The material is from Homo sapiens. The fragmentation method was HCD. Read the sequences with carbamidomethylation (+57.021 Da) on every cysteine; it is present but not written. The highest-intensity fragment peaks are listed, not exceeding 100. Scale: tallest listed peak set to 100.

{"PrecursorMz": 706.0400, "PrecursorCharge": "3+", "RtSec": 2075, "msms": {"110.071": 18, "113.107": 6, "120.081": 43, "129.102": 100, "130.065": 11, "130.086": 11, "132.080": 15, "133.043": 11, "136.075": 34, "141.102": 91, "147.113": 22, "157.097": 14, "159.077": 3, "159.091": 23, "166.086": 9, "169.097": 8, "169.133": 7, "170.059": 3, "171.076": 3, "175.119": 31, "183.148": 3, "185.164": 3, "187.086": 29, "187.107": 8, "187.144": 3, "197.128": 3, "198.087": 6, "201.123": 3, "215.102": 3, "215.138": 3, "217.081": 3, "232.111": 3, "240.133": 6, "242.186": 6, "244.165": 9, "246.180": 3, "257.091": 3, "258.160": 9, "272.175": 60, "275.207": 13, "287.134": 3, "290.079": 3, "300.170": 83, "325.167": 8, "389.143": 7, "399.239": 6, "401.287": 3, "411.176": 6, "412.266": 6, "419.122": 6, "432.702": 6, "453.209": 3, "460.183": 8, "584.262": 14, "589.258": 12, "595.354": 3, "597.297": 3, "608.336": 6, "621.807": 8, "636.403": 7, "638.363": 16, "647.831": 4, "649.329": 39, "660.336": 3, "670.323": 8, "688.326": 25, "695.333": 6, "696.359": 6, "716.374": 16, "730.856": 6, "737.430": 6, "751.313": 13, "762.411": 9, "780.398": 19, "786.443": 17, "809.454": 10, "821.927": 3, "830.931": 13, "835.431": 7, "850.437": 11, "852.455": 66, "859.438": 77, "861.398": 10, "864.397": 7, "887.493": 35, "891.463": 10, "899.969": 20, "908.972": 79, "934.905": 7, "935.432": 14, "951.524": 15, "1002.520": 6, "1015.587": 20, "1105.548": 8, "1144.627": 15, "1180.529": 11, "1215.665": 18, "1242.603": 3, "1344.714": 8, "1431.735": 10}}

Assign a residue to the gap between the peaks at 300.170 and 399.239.
The observed gap, 99.069, agrees with the residue mass of valine (V), 99.068.

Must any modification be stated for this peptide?
None to report.

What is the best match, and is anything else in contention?
LWVGTGASEAEKTGAQELLR (prob. 99%)

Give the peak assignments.
300.170 b2 | 908.972 y18²⁺ | 859.438 y17²⁺ | 272.175 a2 | 887.493 y8 | 175.119 y1 | 159.091 immonium W | 1015.587 y9 | 899.969 y18-H2O²⁺ | 780.398 y15²⁺ | 1215.665 y11 | 786.443 y7 | 716.374 y13²⁺ | 1144.627 y10 | 830.931 y16²⁺ | 850.437 y17-H2O²⁺ | 1431.735 y13 | 1344.714 y12 | 608.336 y11²⁺ | 399.239 b3 | 401.287 y3 | 821.927 y16-H2O²⁺ | 287.134 internal GTGA

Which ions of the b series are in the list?
b2 and b3.

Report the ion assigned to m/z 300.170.
The ion b2 accounts for m/z 300.170: the first 2 residues (LW), charge 1+.

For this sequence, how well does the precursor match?
m/z calculated: 706.0393. Resulting error: +1.0 ppm.